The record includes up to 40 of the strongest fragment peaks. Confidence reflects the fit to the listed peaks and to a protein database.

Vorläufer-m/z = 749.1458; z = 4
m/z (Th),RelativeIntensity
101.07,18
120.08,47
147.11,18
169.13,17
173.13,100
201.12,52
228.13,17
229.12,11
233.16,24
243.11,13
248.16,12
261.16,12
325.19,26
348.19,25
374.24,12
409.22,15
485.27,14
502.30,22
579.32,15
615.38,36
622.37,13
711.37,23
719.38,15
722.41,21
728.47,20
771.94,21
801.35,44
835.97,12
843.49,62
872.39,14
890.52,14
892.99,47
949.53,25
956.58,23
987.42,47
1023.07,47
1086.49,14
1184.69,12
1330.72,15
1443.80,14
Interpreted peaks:
* 101.07 = imm Q
* 147.11 = y1
* 325.19 = int(VQP)
* 374.24 = y3
* 409.22 = b4
* 485.27 = y4-NH3
* 502.30 = y4
* 579.32 = b6
* 615.38 = y5
* 801.35 = b8
* 843.49 = y7
* 872.39 = b9
* 890.52 = y16^2
* 956.58 = y8
* 987.42 = b10
* 1086.49 = b11
* 1184.69 = y10
Potential peptides:
- AHVTLGC[Trioxidation]AADVQPVQTGLDLLDILQQVK - high
Modifications: trioxidation on C7; Elemental formula: C129H217N35O44S; Mass error: +0.1 ppm; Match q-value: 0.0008; Stretches of unproven order: A1-T4, L5-G6, C7-A8, P13-L18, D19-L20, D22-I23, Q26-V27

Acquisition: organism=Mus musculus. Sample details: genotype: wild type; material: forebrain; extract: integral membrane fraction (carbonate-extracted); time: adult. Digestion enzyme: trypsin.